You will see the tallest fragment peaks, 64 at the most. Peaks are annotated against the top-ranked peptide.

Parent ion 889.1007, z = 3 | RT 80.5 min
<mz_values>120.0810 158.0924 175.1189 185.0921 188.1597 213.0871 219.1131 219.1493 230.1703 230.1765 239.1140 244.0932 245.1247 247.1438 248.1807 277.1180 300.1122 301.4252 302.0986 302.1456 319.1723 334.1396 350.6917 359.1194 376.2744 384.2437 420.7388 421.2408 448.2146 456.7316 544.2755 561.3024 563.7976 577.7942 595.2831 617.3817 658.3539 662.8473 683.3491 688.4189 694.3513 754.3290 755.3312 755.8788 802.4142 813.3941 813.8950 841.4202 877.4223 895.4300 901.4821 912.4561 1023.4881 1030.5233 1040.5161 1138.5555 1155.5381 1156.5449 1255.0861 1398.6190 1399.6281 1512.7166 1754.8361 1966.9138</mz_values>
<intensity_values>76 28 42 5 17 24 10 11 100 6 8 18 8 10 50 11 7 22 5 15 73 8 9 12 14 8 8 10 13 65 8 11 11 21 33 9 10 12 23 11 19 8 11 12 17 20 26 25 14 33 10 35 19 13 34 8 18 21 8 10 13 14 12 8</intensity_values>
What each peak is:
y1+ +R: 175.12
y3+ +GS: 319.17
y4+ +E: 448.21
y5+ +F: 595.28
y6+ +V: 694.35
y7+ +F: 841.42
y9+ +QA: 1040.52
y10+ +D: 1155.54
y13+ +GAD: 1398.62
b2+ +[+229.1629]-PG: 384.24
b3+ +C[+57.0215]: 544.28
b4++ +R: 350.69
b6+ +PD: 912.46
b6++: 456.73
b8++ +IE: 577.79
b10++ +LG: 662.85
b12++ +AD: 755.88
b13++ +D: 813.39
b14++ +Q: 877.42
y1-NH3+: 158.09
y2-NH3+: 245.12
y3-NH3+: 302.15
y9-NH3+: 1023.49
b4-NH3+: 683.35
b6-NH3+: 895.43
internal PD-CO: 185.09
internal PD: 213.09
internal AF: 219.11
internal FV-CO: 219.15
internal DQ: 244.09
internal FV: 247.14
internal FE: 277.12
internal ADD: 302.10
internal FEG: 334.14
internal DDQ: 359.12
Imm-F: 120.08
whole tag: 230.17
b13++ 13C: 813.90
y10+ 13C: 1156.54
y13+ 13C: 1399.63
Plausible peptides:
#1 [+229.1629]-PGC[+57.0215]RPDIELGADDQAFVFEGSR, 0.99
Mods: a TMT 6/10/11-plex tag on the N-terminus and carbamidomethylation on C3; Chemical formula: C112[13C]4H178N31[15N]O38S; Calculated mass: 2664.2805 Da; Mass error: -0.1 ppm; Intensity explained: 76%; Cleavages seen: 16 of 21; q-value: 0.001; Protein match: Ryanodine receptor 3 (Ryr3, A2AGL3); Position in protein: 1106-1127; Observed mass: 2664.280 Da; Stretches of unproven order: P1-G2, P5-D6, I7-E8, A11-D12, G20-S21

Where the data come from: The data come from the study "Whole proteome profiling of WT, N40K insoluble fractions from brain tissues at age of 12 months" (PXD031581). The analysed material came from Mus musculus. The sample: run type: fraction series; material: hippocampus; time: 12 months of age; extract: RIPA-insoluble fraction (8 M urea, 2% SDS); tmt mix: wild type and N40K transgenic; fraction: 30. Digestion enzyme: trypsin. Run on Q Exactive HF, fragmented with HCD.